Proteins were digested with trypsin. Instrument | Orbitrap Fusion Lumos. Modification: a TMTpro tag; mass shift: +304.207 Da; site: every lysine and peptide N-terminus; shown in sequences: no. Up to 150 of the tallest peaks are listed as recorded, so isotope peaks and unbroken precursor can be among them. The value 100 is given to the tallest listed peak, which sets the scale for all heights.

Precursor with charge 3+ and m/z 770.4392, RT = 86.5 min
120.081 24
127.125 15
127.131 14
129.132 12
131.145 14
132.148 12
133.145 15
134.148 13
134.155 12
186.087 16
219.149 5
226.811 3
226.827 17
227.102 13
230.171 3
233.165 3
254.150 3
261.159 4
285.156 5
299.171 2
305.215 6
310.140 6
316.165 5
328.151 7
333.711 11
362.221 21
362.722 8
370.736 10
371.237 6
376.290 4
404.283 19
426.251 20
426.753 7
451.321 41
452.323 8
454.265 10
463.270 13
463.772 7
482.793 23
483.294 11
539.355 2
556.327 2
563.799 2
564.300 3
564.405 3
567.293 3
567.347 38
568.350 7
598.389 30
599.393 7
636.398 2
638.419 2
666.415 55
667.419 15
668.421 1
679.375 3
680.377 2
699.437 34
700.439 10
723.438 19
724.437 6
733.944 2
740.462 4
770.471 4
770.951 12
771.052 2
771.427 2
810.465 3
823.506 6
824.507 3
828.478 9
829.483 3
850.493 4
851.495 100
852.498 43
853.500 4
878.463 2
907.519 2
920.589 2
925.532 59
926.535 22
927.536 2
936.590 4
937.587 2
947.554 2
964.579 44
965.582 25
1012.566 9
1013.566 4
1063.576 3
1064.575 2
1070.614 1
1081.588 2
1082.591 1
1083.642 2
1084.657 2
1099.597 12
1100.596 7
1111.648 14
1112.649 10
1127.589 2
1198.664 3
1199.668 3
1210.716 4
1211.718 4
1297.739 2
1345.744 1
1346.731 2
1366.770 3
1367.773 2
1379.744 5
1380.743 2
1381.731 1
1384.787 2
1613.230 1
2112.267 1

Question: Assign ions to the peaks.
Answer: y1 +K = 451.321; y2 +F = 598.389; y3 +T = 699.437; y4 +E = 828.478; y5 +P = 925.532; y5++ = 463.270; y6 +S = 1012.566; y7 +S = 1099.597; y8 +V = 1198.664; y9 +F = 1345.744; b1 +V = 404.283; b2 +Y = 567.347; b3 +V = 666.415; b4 +G = 723.438; b5 +Q = 851.495; b6 +L = 964.579; b7 +F = 1111.648; b8 +V = 1210.716; b9 +S = 1297.739; b10 +S = 1384.787; y4-H2O = 810.465; y5-H2O = 907.519; y5-H2O++ = 454.265; y7-H2O = 1081.588; b6-NH3 = 947.554; b10-H2O = 1366.770; a1 = 376.290; a2 = 539.355; a3 = 638.419; a5 = 823.506; a6 = 936.590; int. GQ = 186.087; int. PE = 227.102; int. LF-CO = 233.165; int. LF = 261.159; int. VGQ = 285.156; int. GQL = 299.171; int. PET-H2O = 310.140; int. PET = 328.151; Imm-F = 120.081; cleaved tag = 305.215; reporter ion = 127.125; reporter ion = 127.131; reporter ion = 129.132; reporter ion = 131.145; reporter ion = 132.148; reporter ion = 133.145; reporter ion = 134.148; reporter ion = 134.155; y1 M+1 = 452.323; y5++ M+1 = 463.772; b2 M+1 = 568.350; y2 M+1 = 599.393; b3 M+1 = 667.419; b3 M+2 = 668.421; y3 M+1 = 700.439; b4 M+1 = 724.437; a5 M+1 = 824.507; y4 M+1 = 829.483; b5 M+1 = 852.498; b5 M+2 = 853.500; y5 M+1 = 926.535; y5 M+2 = 927.536; a6 M+1 = 937.587; b6 M+1 = 965.582; y6 M+1 = 1013.566; y7-H2O M+1 = 1082.591; y7 M+1 = 1100.596; b7 M+1 = 1112.649; y8 M+1 = 1199.668; b8 M+1 = 1211.718; b10-H2O M+1 = 1367.773

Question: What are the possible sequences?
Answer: VYVGQLFVSSPETFK
Estimated probability: 99%

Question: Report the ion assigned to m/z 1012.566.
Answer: m/z 1012.566 is assigned as y6, that is, the last 6 residues (SPETFK), charge 1+.

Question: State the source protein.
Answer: Chalcone isomerase domain-containing protein (Bd1761, Q6MM80), residues 89 to 103.